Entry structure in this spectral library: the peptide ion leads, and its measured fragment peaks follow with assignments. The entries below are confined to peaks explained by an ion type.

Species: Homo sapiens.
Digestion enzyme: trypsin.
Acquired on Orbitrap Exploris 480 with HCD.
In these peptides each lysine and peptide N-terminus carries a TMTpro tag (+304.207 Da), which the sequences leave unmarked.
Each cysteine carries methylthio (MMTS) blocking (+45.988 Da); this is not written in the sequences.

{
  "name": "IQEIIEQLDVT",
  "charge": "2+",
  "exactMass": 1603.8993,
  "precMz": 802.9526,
  "msms": [[675.400,999,"b3"],[788.482,646,"b4"],[546.357,248,"b2"],[418.298,220,"b1"],[1030.609,174,"b6"],[258.109,155,"QE internal"],[901.568,136,"b5"],[305.215,121,"cleaved tag"],[243.135,117,"EI internal"],[240.097,102,"QE-H2O internal"]]
}
Est. probability: 99%

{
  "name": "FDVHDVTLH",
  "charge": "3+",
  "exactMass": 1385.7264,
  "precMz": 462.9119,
  "msms": [[110.071,999,"imm(H)"],[156.077,578,"y1"],[567.310,310,"b2"],[459.736,128,"b5(2+)"],[666.378,114,"b3"],[253.093,86,"HD internal"],[120.081,63,"imm(F)"],[305.215,55,"cleaved tag"],[352.162,52,"DVH internal"],[452.284,45,"b1"],[269.161,44,"y2"],[187.108,37,"DV-CO internal"],[237.135,34,"VH internal"],[361.185,31,"y6(2+)"],[316.151,30,"DVT internal"],[402.222,28,"b4(2+)"],[638.383,27,"a3"],[370.208,26,"y3"],[298.140,25,"DVT-H2O internal"],[215.103,24,"DV internal"],[584.304,23,"y5"],[453.209,20,"HDVT internal"],[566.296,19,"y5-H2O"],[469.278,17,"y4"],[251.150,16,"y2-H2O"],[467.189,14,"DVHD internal"],[424.288,13,"a1"]]
}
Est. probability: 99%

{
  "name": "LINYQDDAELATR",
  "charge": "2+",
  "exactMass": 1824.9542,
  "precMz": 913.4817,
  "msms": [[660.368,999,"y6"],[775.395,640,"y7"],[418.299,603,"b1"],[175.119,435,"y1"],[645.425,338,"b3"],[305.215,314,"cleaved tag"],[460.287,283,"y4"],[390.304,237,"a1"],[1408.668,216,"y12"],[1295.595,201,"y11"],[136.076,174,"imm(Y)"],[1181.547,161,"y10"],[531.383,160,"b2"],[347.205,107,"y3"],[589.329,105,"y5"],[276.167,88,"y2"],[1018.481,82,"y9"],[808.491,81,"b4"],[112.087,77,"imm(R-NH3)"],[187.072,70,"DA internal"],[201.087,67,"AE internal"],[259.141,63,"y2-NH3"],[890.421,60,"y8"],[1278.571,58,"y11-NH3"],[758.369,52,"y7-NH3"],[228.135,50,"IN internal"],[314.172,48,"AEL internal"]]
}
Est. probability: 99%